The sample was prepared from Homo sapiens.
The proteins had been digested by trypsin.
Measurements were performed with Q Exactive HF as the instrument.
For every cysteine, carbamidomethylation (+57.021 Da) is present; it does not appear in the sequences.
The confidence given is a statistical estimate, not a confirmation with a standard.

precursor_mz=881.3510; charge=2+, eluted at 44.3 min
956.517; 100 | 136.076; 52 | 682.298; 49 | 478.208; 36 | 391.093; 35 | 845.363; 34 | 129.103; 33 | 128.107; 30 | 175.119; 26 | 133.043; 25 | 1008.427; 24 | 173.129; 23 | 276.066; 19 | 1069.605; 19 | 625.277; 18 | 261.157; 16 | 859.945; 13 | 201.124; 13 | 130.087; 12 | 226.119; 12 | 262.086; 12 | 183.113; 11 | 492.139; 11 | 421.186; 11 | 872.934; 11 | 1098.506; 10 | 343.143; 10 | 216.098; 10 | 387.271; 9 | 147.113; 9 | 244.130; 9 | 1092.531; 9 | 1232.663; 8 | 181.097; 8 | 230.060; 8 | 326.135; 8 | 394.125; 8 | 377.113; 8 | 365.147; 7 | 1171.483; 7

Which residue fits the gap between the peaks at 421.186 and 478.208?
Spacing 57.022 -> glycine (G), residue mass 57.021.

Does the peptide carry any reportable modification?
The answer is no.

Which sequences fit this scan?
  VTCDDYYYGFGCNK (almost certain)

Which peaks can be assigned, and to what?
y1-H2O (129.103), y1-NH3 (130.087), imm(C(cam)) (133.043), imm(Y) (136.076), y1 (147.113), a2 (173.129), b2-H2O (183.113), b2 (201.124), y2-NH3 (244.130), y2 (261.157), int. TC (262.086), int. CD (276.066), b3-H2O (343.143), int. TCD (377.113), int. CDD (391.093), int. DDY (394.125), y3 (421.186), y4 (478.208), int. TCDD (492.139), y5 (625.277), y6 (682.298), y7 (845.363), y8 (1008.427), y9 (1171.483)

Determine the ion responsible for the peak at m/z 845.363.
m/z 845.363 represents y7, namely the last 7 residues (YGFGCNK), charge 1+.

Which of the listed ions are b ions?
b2.

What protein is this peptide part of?
Protein jagged-1 (JAG1, P78504), residues 185 to 198.